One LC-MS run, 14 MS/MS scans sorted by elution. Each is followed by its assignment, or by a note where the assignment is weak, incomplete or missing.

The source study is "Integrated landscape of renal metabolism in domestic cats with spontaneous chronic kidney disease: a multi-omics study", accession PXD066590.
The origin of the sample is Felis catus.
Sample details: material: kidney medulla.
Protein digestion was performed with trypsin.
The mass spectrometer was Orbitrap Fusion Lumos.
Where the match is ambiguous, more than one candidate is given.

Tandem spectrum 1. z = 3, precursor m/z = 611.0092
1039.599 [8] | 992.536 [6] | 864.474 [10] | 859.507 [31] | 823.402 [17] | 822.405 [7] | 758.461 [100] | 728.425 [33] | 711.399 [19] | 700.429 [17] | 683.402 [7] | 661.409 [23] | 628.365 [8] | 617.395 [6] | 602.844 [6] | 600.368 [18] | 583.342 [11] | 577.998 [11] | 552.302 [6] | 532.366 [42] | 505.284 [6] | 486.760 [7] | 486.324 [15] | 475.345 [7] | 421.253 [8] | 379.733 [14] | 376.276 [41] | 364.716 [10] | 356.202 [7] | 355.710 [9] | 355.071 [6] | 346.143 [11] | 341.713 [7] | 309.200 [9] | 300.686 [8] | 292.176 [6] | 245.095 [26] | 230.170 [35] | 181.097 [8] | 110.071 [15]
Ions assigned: 376.276: y1 +K(tmt) | 475.345: y2 +V | 532.366: y3 +G | 661.409: y4 +E | 758.461: y5 +P | 379.733: y5(2+) | 859.507: y6 +T | 552.302: y8(2+) +PM(ox) | 486.324: b2 +QK(tmt) | 600.368: b3 +N | 300.686: b3(2+) | 728.425: b4 +Q | 364.716: b4(2+) | 486.760: b6(2+) +PM(ox) | 421.253: y6-H2O(2+) | 1039.599: y8-CH4SO | 583.342: b3-NH3 | 292.176: b3-NH3(2+) | 711.399: b4-NH3 | 355.710: b4-H2O(2+) | 356.202: b4-NH3(2+) | 700.429: a4 | 245.095: int PM(ox) | 346.143: int PM(ox)T | 230.170: intact tag
Call: QK(tmt)NQPM(ox)TPEGVK(tmt) (confidence 98%)
Chemical formula: C73[13C]8H137N19[15N]2O24S
Bonds covered: 9 of 11
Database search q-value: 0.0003
Organism: Felis catus

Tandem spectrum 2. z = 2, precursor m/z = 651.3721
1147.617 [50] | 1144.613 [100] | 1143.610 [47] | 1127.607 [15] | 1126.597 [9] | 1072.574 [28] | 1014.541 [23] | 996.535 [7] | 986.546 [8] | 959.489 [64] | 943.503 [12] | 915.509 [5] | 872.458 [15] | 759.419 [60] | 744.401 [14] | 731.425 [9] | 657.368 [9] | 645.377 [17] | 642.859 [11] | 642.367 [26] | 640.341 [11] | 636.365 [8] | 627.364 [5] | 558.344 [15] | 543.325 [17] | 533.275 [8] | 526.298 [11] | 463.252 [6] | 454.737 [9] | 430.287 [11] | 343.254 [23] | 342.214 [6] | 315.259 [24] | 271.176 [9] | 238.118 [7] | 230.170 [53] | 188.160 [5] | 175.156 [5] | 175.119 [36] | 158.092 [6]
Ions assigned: 175.119: y1 +R | 543.325: y5 | 657.368: y6 +N | 744.401: y7 +S | 872.458: y8 +Q | 959.489: y9 +S | 343.254: b1 +(tmt)-L | 430.287: b2 +S | 558.344: b3 +Q | 645.377: b4 +S | 759.419: b5 +N | 943.503: b7 +PS | 1014.541: b8 +A | 158.092: y1-NH3 | 271.176: y2-NH3 | 342.214: y3-NH3 | 526.298: y5-NH3 | 640.341: y6-NH3 | 627.364: b4-H2O | 996.535: b8-H2O | 315.259: a1 | 731.425: a5 | 915.509: a7 | 986.546: a8 | 642.367: parent-H2O(2+) | 642.859: parent-NH3(2+) | 230.170: intact tag
Call: (tmt)-LSQSNPSALR (confidence 99%)
Chemical formula: C52[13C]4H97N16[15N]O18
Bonds covered: 8 of 9
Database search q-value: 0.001
Organism: Felis catus

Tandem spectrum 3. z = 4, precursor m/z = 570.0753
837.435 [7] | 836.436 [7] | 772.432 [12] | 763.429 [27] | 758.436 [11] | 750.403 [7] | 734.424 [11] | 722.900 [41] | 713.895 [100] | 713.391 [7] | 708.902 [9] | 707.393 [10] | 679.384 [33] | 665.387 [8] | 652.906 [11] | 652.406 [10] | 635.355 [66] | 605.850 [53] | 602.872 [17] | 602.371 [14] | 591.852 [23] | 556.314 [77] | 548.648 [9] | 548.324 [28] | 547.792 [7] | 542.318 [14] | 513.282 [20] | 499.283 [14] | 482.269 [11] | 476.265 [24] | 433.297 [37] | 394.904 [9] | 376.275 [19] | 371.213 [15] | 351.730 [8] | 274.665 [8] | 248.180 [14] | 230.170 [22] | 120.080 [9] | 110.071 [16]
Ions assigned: 376.275: y1 +K(tmt) | 433.297: y2 +G | 548.324: y3 +N(deam) | 274.665: y3(2+) | 635.355: y4 +S | 734.424: y5 +V | 351.730: b2(2+) +(tmt)-K(tmt)D | 556.314: b6(2+) | 371.213: b6(3+) | 605.850: b7(2+) +V | 679.384: b8(2+) +F | 722.900: b9(2+) +S | 482.269: b9(3+) | 772.432: b10(2+) +V | 713.895: b9-H2O(2+) | 763.429: b10-H2O(2+) | 110.071: imm. H | 120.080: imm. F | 230.170: intact tag
Call: (tmt)-K(tmt)DHSGQVFSVVSN(deam)GK(tmt) (confidence 99%)
Chemical formula: C92[13C]12H168N23[15N]3O30
Bonds covered: 10 of 14
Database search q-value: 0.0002
Organism: Felis catus

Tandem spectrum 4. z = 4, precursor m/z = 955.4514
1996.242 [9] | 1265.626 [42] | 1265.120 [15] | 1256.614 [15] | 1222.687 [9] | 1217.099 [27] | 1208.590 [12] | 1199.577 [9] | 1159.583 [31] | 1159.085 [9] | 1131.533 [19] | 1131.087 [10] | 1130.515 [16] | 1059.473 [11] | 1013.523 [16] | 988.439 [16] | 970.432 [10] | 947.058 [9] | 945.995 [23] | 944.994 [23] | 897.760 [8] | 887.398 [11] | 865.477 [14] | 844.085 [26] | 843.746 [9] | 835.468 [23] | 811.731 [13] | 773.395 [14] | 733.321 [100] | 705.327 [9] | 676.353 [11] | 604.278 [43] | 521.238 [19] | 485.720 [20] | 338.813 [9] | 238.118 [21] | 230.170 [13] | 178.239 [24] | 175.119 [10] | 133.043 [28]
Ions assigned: 175.119: y1 +R | 835.468: y7 | 944.994: y14(2+) | 1013.523: y15(2+) +H | 1159.085: y18(2+) +GSF | 1265.120: y20(2+) +PN(deam) | 843.746: y20(3+) | 604.278: b4 | 733.321: b5 +E | 887.398: b7 +PG | 988.439: b8 +T | 1059.473: b9 +A | 1130.515: b10 +A | 1256.614: y20-NH3(2+) | 970.432: b8-H2O | 705.327: a5 | 133.043: imm. C(cam) | 230.170: intact tag | 844.085: y20(3+)+i | 1265.626: y20(2+)+i
Call: (tmt)-DGSDEPGTAAC(cam)PN(deam)GSFHC(cam)TNTGYK(tmt)PLYISSR (confidence 90%)
Chemical formula: C157[13C]8H250N42[15N]2O56S2
Bonds covered: 12 of 30
Organism: Felis catus

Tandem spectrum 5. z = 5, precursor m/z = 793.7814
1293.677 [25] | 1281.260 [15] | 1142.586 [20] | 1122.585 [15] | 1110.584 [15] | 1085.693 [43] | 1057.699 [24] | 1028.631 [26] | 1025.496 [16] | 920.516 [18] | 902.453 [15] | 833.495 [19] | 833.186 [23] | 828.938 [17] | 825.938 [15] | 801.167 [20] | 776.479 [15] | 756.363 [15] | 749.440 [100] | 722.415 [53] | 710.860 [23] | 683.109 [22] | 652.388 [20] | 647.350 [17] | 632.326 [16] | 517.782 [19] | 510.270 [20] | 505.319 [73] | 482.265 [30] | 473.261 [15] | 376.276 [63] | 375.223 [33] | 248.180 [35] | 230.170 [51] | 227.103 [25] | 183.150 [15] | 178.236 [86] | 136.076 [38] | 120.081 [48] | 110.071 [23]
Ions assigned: 376.276: y1 +K(tmt) | 505.319: y2 +E | 652.388: y3 +F | 749.440: y4 +P | 375.223: y4(2+) | 1142.586: y7 +EYT | 722.415: b5 | 482.265: b8(2+) +PSG | 517.782: b9(2+) +A | 756.363: b13(2+) | 473.261: b8-H2O(2+) | 110.071: imm. H | 120.081: imm. F | 136.076: imm. Y | 230.170: intact tag
Call: (tmt)-AHVANPSGASTEC(cam)FVTDNADGTYQVEYTPFEK(tmt) at M+1 (confidence 90%)
Chemical formula: C168[13C]8H261N41[15N]2O59S
Bonds covered: 9 of 31
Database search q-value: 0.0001
Organism: Felis catus

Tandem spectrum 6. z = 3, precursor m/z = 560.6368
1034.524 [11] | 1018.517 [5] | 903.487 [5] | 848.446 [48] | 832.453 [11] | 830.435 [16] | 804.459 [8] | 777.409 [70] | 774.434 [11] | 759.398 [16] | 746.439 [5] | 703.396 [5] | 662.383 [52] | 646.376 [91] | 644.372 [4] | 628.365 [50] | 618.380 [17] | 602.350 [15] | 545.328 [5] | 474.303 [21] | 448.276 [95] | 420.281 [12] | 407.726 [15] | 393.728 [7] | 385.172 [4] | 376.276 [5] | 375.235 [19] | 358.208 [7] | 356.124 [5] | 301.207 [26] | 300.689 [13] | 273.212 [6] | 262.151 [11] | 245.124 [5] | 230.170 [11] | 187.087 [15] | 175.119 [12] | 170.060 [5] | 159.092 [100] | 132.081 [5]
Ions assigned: 175.119: y1 +R | 262.151: y2 +S | 375.235: y3 +L | 474.303: y4 +V | 662.383: y6 +TS | 777.409: y7 +D | 848.446: y8 +A | 1034.524: y9 +W | 301.207: b1 +(tmt)-A | 448.276: b2 +F | 545.328: b3 +P | 646.376: b4 +T | 832.453: b5 +W | 903.487: b6 +A | 1018.517: b7 +D | 245.124: y2-NH3 | 358.208: y3-NH3 | 644.372: y6-H2O | 759.398: y7-H2O | 830.435: y8-H2O | 628.365: b4-H2O | 273.212: a1 | 420.281: a2 | 618.380: a4 | 804.459: a5 | 159.092: imm. W | 230.170: intact tag
Call: (tmt)-AFPTWADTSVLSR (confidence 75%)

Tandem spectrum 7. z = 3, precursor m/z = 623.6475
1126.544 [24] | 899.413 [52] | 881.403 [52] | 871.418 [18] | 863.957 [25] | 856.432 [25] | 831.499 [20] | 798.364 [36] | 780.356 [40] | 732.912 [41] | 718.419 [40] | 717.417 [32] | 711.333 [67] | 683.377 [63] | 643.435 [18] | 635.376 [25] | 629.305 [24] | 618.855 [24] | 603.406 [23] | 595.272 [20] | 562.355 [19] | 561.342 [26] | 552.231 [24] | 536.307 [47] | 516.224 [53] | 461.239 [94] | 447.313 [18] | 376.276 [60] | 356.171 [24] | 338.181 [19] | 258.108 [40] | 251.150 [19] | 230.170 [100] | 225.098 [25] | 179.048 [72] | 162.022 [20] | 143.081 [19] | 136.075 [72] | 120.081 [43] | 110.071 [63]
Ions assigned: 179.048: y1 +C(cam) | 516.224: y4 +HSL | 629.305: y5 +L | 856.432: y7 +NL | 461.239: b2 +(tmt)-AC(cam) | 711.333: b4 +YS | 798.364: b5 +S | 899.413: b6 +T | 1126.544: b8 +LN | 780.356: b5-H2O | 881.403: b6-H2O | 871.418: a6 | 225.098: int HS | 251.150: int LH | 338.181: int LHS | 110.071: imm. H | 136.075: imm. Y | 230.170: intact tag
Call: (tmt)-AC(cam)YSSTLNLLHSLC(cam) at M+1 (confidence 99%)
Chemical formula: C77[13C]4H131N20[15N]O25S2
Bonds covered: 9 of 13
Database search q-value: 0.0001
Organism: Felis catus

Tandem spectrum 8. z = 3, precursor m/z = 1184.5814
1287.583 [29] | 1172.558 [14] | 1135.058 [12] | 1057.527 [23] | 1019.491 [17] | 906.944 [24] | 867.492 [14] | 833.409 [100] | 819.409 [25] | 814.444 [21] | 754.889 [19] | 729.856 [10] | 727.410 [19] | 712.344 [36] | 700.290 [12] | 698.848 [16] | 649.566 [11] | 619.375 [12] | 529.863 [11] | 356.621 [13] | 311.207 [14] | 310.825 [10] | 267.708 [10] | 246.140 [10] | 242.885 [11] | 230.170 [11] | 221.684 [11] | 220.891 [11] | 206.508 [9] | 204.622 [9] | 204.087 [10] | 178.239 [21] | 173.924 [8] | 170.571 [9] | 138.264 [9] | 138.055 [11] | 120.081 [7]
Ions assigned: 727.410: y7 | 814.444: y8 +S | 1057.527: y10 +NE | 1172.558: y11 +D | 1287.583: y12 +D | 712.344: b10(2+) | 833.409: b12(2+) +LE | 906.944: b13(2+) +F | 1019.491: b16(2+) +PAG | 120.081: imm. F | 230.170: intact tag
Call: (tmt)-QFRPPMGGYC(cam)LEFPAGLIDDNESPEAAALR at M+1 (confidence 90%)
Chemical formula: C154[13C]4H241N40[15N]O48S2
Bonds covered: 9 of 29
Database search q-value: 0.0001
Organism: Felis catus

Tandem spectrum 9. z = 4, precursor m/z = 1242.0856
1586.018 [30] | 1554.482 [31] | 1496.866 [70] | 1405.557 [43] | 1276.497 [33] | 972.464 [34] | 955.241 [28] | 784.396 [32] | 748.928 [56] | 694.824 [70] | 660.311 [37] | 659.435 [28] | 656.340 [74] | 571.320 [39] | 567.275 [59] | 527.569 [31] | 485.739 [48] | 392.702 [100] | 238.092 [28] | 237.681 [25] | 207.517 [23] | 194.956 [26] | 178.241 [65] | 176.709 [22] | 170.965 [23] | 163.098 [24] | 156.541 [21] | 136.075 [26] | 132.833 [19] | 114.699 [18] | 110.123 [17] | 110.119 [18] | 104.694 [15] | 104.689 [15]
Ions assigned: 571.320: y5 | 1496.866: y11 | 748.928: y11(2+) | 656.340: b4 | 784.396: b5 +Q | 392.702: b5(2+) | 485.739: b6(2+) +W | 567.275: b7(2+) +Y | 660.311: b8(2+) +W | 694.824: b9-H2O(2+) | 136.075: imm. Y
Call: (tmt)-TMGHQWYWSYEYTDYEDLNFDSYMIPTQELK(tmt)PGELR at M+1 (confidence 55%) or (tmt)-TMGHQWYWSYEYTDYEDLN(deam)FDSYMIPTQELK(tmt)PGELR (confidence 5%)

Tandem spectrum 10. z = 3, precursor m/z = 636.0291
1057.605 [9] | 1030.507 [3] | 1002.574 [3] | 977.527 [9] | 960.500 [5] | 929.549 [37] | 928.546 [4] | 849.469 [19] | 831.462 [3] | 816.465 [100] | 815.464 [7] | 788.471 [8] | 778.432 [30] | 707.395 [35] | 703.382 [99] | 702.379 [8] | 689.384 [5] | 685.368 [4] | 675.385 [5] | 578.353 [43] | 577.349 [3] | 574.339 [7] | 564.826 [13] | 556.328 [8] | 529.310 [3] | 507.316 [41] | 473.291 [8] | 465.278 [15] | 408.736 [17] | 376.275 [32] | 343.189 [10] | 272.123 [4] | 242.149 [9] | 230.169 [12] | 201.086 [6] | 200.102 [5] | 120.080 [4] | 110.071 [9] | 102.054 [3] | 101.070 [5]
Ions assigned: 376.275: y1 +K(tmt) | 507.316: y2 +M | 578.353: y3 +A | 707.395: y4 +E | 778.432: y5 +A | 849.469: y6 +A | 977.527: y7 +Q | 473.291: b3 +(tmt)-GSV | 574.339: b4 +T | 703.382: b5 +E | 816.465: b6 +L | 929.549: b7 +I | 1057.605: b8 +Q | 689.384: y4-H2O | 831.462: y6-H2O | 960.500: y7-NH3 | 556.328: b4-H2O | 685.368: b5-H2O | 675.385: a5 | 788.471: a6 | 200.102: int QA | 201.086: int AE | 242.149: int IQ | 272.123: int AAE | 101.070: imm. Q | 102.054: imm. E | 230.169: intact tag
Call: (tmt)-GSVTELIQAAEAMK(tmt) (confidence 99%)
Chemical formula: C77[13C]8H146N18[15N]2O26S
Bonds covered: 11 of 13
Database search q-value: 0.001
Organism: Felis catus

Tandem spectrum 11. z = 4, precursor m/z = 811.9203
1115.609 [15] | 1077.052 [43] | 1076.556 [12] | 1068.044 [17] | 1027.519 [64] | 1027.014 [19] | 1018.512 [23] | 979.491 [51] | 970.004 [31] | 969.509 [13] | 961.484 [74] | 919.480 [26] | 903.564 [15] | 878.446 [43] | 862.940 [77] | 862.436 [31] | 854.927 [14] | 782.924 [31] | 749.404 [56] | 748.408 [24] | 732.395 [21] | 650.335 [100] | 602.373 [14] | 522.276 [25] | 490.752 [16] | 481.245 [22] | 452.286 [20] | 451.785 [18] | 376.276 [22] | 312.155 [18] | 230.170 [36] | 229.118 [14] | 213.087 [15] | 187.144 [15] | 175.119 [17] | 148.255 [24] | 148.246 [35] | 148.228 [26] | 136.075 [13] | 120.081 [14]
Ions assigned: 175.119: y1 +R | 451.785: y5(2+) | 732.395: y10(2+) | 782.924: y11(2+) +T | 862.940: y12(2+) +C(cam) | 919.480: y13(2+) +L | 970.004: y14(2+) +T | 1027.519: y15(2+) +D | 1077.052: y16(2+) +V | 522.276: b2 +(tmt)-EY | 650.335: b3 +Q | 749.404: b4 +V | 878.446: b5 +E | 979.491: b6 +T | 1018.512: y15-H2O(2+) | 1068.044: y16-H2O(2+) | 961.484: b6-H2O | 229.118: int VE | 136.075: imm. Y | 230.170: intact tag | 452.286: y5(2+)+i
Call: (tmt)-EYQVETIVDTLC(cam)TN(deam)MLSDK(tmt)EQLR (confidence 40%) or (tmt)-EYQVETIVDTLC(cam)TNMLSDK(tmt)EQLR at M+1 (confidence 20%) or (tmt)-EYQVETIVDTLC(cam)TNMLSDK(tmt)EQ(deam)LR (confidence 20%)
Organism: Felis catus

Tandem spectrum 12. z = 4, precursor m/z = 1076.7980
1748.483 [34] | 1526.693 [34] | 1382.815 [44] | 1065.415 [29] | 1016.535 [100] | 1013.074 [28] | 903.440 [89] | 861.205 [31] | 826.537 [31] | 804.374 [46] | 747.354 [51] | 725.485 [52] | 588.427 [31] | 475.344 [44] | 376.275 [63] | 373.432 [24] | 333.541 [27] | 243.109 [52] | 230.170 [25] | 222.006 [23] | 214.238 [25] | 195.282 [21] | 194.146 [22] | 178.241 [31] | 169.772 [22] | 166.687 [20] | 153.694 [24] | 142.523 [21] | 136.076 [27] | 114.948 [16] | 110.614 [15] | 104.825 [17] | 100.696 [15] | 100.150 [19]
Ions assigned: 376.275: y1 +K(tmt) | 475.344: y2 +V | 588.427: y3 +L | 725.485: y4 +H | 826.537: y5 +T | 1382.815: y10 | 747.354: b4 | 804.374: b5 +G | 903.440: b6 +V | 1016.535: b7 +L | 243.109: int NQ | 136.076: imm. Y | 230.170: intact tag
Call: (tmt)-EC(cam)IDGVLGGEDYNQNNINQWTASIVEQSLTHLVK(tmt) at M+1 (confidence 85%)
Chemical formula: C181[13C]8H298N48[15N]2O62S
Bonds covered: 10 of 33
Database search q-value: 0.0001
Organism: Felis catus

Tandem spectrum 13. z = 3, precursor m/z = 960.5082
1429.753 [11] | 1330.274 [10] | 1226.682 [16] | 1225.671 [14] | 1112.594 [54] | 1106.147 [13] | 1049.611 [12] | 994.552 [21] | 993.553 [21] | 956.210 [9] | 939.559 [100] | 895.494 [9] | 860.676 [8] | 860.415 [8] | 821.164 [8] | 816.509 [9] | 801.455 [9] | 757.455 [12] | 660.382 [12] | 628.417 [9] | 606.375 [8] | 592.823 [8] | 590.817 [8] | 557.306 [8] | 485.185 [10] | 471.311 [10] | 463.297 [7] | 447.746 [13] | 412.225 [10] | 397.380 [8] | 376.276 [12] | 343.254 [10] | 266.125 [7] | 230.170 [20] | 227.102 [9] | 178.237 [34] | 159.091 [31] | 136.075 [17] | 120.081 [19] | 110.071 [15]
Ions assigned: 628.417: y5 | 757.455: y6 +E | 1112.594: y9 +PEE | 1225.671: y10 +L | 1429.753: y12 +GF | 266.125: b3 +GHA | 660.382: b7 | 412.225: b8(2+) +Y | 447.746: b9(2+) +A | 993.553: b10 +V | 485.185: int PEEE | 110.071: imm. H | 120.081: imm. F | 136.075: imm. Y | 159.091: imm. W | 994.552: b10+i | 1226.682: y10+i
Call: GHAAPILYAVWAEAGFLPEEELLNLR (confidence 90%)
Chemical formula: C135H203N33O37
Bonds covered: 10 of 25
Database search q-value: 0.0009
Organism: Felis catus

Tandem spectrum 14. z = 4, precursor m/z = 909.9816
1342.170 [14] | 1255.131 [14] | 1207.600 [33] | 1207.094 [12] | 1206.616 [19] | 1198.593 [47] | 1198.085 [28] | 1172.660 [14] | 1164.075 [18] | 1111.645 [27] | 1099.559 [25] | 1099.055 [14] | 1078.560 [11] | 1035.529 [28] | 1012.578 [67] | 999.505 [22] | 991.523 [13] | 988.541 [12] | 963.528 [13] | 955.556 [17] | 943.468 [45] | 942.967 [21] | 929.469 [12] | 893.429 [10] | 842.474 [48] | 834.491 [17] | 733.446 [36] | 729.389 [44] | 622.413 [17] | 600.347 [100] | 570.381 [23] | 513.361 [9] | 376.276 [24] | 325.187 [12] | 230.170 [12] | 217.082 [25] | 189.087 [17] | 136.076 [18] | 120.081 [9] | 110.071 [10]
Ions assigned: 600.347: y5 | 729.389: y6 +E | 842.474: y7 +L | 955.556: y8 +L | 1012.578: y9 +G | 1111.645: y10 +V | 1172.660: y22(2+) | 217.082: b2 +SE | 893.429: b16(2+) | 942.967: b17(2+) +V | 999.505: b18(2+) +L | 1099.055: b20(2+) +AQ | 1207.094: b22(2+) +ES | 1198.085: b22-H2O(2+) | 1255.131: b23-NH3(2+) | 189.087: a2 | 325.187: int PIN | 110.071: imm. H | 120.081: imm. F | 943.468: b17(2+)+i | 1099.559: b20(2+)+i | 1198.593: b22-H2O(2+)+i | 1207.600: b22(2+)+i
Call: SEMETVFLENLRHAAGVLAQESLVGLLEPINTR (confidence 90%)
Chemical formula: C159H262N44O51S
Bonds covered: 13 of 32
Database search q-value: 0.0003
Organism: Felis catus